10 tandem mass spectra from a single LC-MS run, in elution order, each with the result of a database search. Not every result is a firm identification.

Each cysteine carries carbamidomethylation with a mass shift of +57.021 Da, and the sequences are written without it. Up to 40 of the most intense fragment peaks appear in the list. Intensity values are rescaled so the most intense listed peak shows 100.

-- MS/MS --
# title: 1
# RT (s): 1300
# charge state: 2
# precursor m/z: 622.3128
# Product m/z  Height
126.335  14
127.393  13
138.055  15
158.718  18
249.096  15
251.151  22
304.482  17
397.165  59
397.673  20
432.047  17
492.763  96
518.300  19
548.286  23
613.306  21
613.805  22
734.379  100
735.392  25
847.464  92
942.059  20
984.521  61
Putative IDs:
1) MQHLSEGTKGR | 0.90
Annotation:
| m/z | ion |
|---|---|
| 251.151 | int HL |
| 397.165 | b3 |
| 492.763 | y9++ |
| 518.300 | y5 |
| 548.286 | y10-NH3++ |
| 613.306 | precursor-H2O++ |
| 613.805 | precursor-NH3++ |
| 734.379 | y7 |
| 847.464 | y8 |
| 984.521 | y9 |

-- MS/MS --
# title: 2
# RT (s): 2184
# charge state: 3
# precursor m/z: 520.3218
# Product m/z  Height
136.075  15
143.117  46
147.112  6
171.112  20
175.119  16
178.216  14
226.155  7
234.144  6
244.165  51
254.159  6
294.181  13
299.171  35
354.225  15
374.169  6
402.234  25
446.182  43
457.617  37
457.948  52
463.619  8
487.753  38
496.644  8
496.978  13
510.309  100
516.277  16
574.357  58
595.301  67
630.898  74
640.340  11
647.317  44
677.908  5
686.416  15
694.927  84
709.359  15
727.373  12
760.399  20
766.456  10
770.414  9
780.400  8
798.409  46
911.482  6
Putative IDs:
1) AVQLKPRPPQGLVR | 0.90
Annotation:
| m/z | ion |
|---|---|
| 143.117 | a2 |
| 171.112 | b2 |
| 175.119 | y1 |
| 226.155 | int KP |
| 254.159 | int PR |
| 299.171 | b3 |
| 463.619 | y12+++ |
| 496.644 | y13+++ |
| 496.978 | y13+++ 13C |
| 510.309 | y9++ |
| 574.357 | y10++ |
| 630.898 | y11++ |
| 686.416 | y12-NH3++ |
| 694.927 | y12++ |
| 766.456 | y7 |

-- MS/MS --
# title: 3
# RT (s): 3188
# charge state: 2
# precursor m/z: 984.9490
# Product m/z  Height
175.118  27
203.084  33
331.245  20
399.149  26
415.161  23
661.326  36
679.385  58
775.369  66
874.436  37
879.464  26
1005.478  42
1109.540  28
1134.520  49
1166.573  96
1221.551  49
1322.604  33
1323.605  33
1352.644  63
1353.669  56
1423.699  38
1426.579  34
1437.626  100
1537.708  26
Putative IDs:
1) ESAEEAWGTEEAPAPAPAR | 0.90
Annotation:
| m/z | ion |
|---|---|
| 175.118 | y1 |
| 399.149 | b4-H2O |
| 679.385 | y7 |
| 879.464 | y9 |
| 1166.573 | y12 |
| 1352.644 | y13 |
| 1423.699 | y14 |

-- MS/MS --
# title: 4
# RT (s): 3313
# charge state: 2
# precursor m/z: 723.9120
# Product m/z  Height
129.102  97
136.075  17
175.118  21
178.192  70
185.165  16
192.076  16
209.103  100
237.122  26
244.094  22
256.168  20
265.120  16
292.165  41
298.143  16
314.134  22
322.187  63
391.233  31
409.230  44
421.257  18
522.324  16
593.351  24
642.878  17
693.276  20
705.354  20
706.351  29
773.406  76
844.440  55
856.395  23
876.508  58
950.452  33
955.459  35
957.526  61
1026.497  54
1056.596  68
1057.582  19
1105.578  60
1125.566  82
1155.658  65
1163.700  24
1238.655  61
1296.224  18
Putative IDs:
1) YKVVLAPETGELK | 0.90
Annotation:
| m/z | ion |
|---|---|
| 129.102 | y1-H2O |
| 136.075 | immonium Y |
| 292.165 | b2 |
| 391.233 | b3 |
| 773.406 | y7 |
| 844.440 | y8 |
| 957.526 | y9 |
| 1056.596 | y10 |
| 1155.658 | y11 |
Probably mixed in: AHLVAVFNEYQR, charge 2, m/z 723.88; its peaks: y1 175.118, b2 209.103, b3 322.187, b4 421.257, y6 856.395, y7 955.459, y8 1026.497, y9 1125.566, y10 1238.655

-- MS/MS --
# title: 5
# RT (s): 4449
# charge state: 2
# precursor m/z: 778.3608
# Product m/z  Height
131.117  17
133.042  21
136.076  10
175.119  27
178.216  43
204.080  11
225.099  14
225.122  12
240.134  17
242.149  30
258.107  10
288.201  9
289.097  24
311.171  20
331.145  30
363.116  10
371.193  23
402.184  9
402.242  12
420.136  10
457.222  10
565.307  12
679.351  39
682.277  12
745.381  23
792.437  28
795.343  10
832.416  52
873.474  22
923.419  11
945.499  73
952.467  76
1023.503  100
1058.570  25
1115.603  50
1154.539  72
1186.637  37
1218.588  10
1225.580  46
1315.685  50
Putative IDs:
1) LGCAMACLNYNIR | 0.99
Annotation:
| m/z | ion |
|---|---|
| 133.042 | immonium C(cam) |
| 136.076 | immonium Y |
| 175.119 | y1 |
| 288.201 | y2 |
| 289.097 | int GCA |
| 331.145 | b3 |
| 363.116 | int CAM |
| 402.184 | b4 |
| 402.242 | y3 |
| 420.136 | int GCAM |
| 565.307 | y4 |
| 679.351 | y5 |
| 792.437 | y6 |
| 952.467 | y7 |
| 1023.503 | y8 |
| 1154.539 | y9 |
| 1225.580 | y10 |

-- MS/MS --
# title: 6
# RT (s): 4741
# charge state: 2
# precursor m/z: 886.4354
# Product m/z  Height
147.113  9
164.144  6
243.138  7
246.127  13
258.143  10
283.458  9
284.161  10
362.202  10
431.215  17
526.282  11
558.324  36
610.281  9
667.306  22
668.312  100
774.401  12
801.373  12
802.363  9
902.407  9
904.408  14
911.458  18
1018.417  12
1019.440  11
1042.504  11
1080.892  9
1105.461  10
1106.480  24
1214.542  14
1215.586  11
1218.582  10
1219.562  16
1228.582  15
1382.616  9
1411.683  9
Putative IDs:
1) TSLELWMHTDPVSQK | 0.99
Annotation:
| m/z | ion |
|---|---|
| 147.113 | y1 |
| 258.143 | y2-NH3 |
| 284.161 | b3-H2O |
| 362.202 | y3 |
| 431.215 | b4 |
| 526.282 | b5-H2O |
| 558.324 | y5 |
| 774.401 | y7 |
| 911.458 | y8 |
| 1042.504 | y9 |
| 1214.542 | b10 |
| 1228.582 | y10 |

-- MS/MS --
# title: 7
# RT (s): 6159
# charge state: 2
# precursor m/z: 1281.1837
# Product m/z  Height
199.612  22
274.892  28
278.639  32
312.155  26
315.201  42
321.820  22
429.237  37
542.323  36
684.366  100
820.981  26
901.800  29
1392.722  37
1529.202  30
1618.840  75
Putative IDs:
1) DTIVLLCKPEPELNAAIPSANPAK | 0.90
Annotation:
| m/z | ion |
|---|---|
| 312.155 | b3-H2O |
| 315.201 | y3 |
| 429.237 | b4 |
| 542.323 | b5 |
| 684.366 | y7 |
| 1392.722 | y14 |
| 1618.840 | y16 |

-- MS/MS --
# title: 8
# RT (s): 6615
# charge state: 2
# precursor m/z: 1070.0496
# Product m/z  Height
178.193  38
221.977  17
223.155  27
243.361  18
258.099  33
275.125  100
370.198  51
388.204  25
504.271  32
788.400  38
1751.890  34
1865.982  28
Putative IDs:
1) HHISIAEIYETELVDIEK | 0.60
Annotation:
| m/z | ion |
|---|---|
| 275.125 | b2 |
| 370.198 | b3-H2O |
| 388.204 | b3 |
| 504.271 | y4 |
| 788.400 | b7 |
| 1751.890 | y15 |

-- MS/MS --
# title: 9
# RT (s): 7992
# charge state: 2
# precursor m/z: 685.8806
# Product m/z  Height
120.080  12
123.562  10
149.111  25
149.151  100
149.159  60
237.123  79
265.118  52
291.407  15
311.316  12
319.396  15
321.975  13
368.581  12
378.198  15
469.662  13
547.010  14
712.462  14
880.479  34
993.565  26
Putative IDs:
1) TYLLGTDLSIFK | 0.90
Annotation:
| m/z | ion |
|---|---|
| 120.080 | immonium F |
| 237.123 | a2 |
| 265.118 | b2 |
| 378.198 | b3 |
| 880.479 | y8 |
| 993.565 | y9 |

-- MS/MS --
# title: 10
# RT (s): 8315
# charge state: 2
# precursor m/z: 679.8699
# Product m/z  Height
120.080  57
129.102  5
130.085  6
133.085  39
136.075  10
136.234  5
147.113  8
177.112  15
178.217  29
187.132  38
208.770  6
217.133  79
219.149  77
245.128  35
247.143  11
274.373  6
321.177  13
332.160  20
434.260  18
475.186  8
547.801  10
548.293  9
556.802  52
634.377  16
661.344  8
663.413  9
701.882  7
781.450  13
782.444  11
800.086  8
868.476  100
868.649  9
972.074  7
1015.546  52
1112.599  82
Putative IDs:
1) FVPFSFSLLSSK | 0.99
Annotation:
| m/z | ion |
|---|---|
| 120.080 | immonium F |
| 129.102 | y1-H2O |
| 130.085 | y1-NH3 |
| 147.113 | y1 |
| 217.133 | int PF-CO |
| 219.149 | a2 |
| 245.128 | int PF |
| 247.143 | b2 |
| 321.177 | y3 |
| 332.160 | int PFS |
| 434.260 | y4 |
| 547.801 | y10-H2O++ |
| 548.293 | y10-NH3++ |
| 556.802 | y10++ |
| 634.377 | y6 |
| 781.450 | y7 |
| 868.476 | y8 |
| 1015.546 | y9 |
| 1112.599 | y10 |

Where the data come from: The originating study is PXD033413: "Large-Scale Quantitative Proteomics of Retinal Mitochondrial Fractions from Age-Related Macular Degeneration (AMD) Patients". Sample from Homo sapiens. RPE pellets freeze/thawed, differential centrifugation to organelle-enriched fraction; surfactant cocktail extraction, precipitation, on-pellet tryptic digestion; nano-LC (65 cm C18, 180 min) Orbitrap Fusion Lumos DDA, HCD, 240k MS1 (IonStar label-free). Sample conditions: material: retinal pigment epithelium, organelle-enriched fraction; clinical group: early AMD (Minnesota Grading System stage 2). Digestion of the proteins employed trypsin. Tandem mass spectra were obtained on Orbitrap Fusion Lumos.